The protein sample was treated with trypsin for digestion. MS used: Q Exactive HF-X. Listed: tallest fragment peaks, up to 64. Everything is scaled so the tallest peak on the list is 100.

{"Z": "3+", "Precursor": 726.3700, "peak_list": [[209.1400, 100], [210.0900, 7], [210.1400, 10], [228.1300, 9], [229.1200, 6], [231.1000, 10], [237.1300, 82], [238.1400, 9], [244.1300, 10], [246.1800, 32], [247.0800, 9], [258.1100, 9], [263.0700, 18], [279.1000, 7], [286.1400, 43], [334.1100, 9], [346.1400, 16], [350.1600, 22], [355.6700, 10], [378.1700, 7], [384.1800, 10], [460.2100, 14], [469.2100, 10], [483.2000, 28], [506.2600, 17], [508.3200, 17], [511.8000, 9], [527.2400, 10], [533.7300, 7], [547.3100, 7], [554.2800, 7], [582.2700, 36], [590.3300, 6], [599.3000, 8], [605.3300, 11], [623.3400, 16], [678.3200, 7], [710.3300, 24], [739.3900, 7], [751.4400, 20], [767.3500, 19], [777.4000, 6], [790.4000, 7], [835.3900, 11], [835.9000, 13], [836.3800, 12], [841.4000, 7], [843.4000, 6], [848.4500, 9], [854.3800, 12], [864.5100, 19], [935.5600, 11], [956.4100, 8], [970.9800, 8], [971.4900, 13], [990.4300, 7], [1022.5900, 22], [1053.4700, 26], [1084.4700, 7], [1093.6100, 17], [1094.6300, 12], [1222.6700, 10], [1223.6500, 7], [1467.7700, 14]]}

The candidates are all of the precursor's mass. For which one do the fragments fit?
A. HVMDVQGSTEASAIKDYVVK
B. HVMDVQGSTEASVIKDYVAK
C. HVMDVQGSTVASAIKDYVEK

A, HVMDVQGSTEASAIKDYVVK.

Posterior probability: 0.99
Ions assigned: y2 (246.18), y4 (508.32), y5 (623.34), y6 (751.44), y7 (864.51), y8 (935.56), y9 (1022.59), y9²⁺ (511.80), y10 (1093.61), y10²⁺ (547.31), y11 (1222.67), y14 (1467.77), y18²⁺ (970.98), b2 (237.13), b4 (483.20), b5 (582.27), b6 (710.33), b6²⁺ (355.67), b7 (767.35), b7²⁺ (384.18), b8 (854.38), b10 (1084.47), b16²⁺ (835.39), y5-H2O (605.33), b3-H2O (350.16), b8-H2O (836.38), b9-H2O²⁺ (469.21), b10-H2O²⁺ (533.73), a2 (209.14), internal-KD (244.13), internal-DY (279.10), internal-VMD (346.14), internal-KDYV (506.26), y18²⁺ 13C (971.49)